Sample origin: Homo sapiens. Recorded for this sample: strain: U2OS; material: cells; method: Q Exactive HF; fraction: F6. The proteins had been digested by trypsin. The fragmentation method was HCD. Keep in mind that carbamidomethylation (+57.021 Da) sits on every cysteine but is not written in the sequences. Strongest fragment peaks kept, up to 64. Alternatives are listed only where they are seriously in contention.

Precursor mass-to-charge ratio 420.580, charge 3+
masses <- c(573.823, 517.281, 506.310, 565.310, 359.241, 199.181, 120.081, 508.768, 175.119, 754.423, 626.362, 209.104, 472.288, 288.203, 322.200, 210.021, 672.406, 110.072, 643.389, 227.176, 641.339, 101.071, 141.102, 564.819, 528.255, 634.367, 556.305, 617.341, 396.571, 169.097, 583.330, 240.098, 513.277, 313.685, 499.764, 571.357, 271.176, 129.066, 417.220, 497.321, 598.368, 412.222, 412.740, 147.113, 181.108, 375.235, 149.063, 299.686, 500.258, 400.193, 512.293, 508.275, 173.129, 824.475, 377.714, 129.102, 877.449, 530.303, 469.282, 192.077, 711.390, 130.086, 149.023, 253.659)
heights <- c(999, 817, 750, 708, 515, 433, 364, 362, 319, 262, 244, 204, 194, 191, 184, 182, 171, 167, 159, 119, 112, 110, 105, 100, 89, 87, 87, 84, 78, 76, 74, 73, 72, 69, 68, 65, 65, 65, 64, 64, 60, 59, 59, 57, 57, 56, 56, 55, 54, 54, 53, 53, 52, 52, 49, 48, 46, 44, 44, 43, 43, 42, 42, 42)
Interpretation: IIRNEQFAIR
Confidence: near certain
Also possible: none
Mods: none
Monoisotopic mass: 1258.7146 Da
Source protein: M-phase inducer phosphatase 2 (CDC25B, P30305)
Measured neutral mass: 1258.718 Da
Interpreted peaks:
* 573.823 = y9^2
* 517.281 = y8^2
* 506.310 = y4
* 565.310 = y9-NH3^2
* 359.241 = y3
* 199.181 = a2
* 120.081 = Imm-F
* 508.768 = y8-NH3^2
* 175.119 = y1
* 754.423 = b6
* 626.362 = b5
* 288.203 = y2
* 227.176 = b2
* 101.071 = Imm-Q
* 564.819 = y9-H2O^2
* 528.255 = internal-RNEQ
* 634.367 = y5
* 617.341 = y5-NH3
* 513.277 = internal-IRNE
* 313.685 = b5^2
* 271.176 = y2-NH3
* 497.321 = b4
* 598.368 = a5
* 400.193 = internal-RNE
* 508.275 = y8-H2O^2
* 377.714 = b6^2
* 877.449 = y7
* 253.659 = y4^2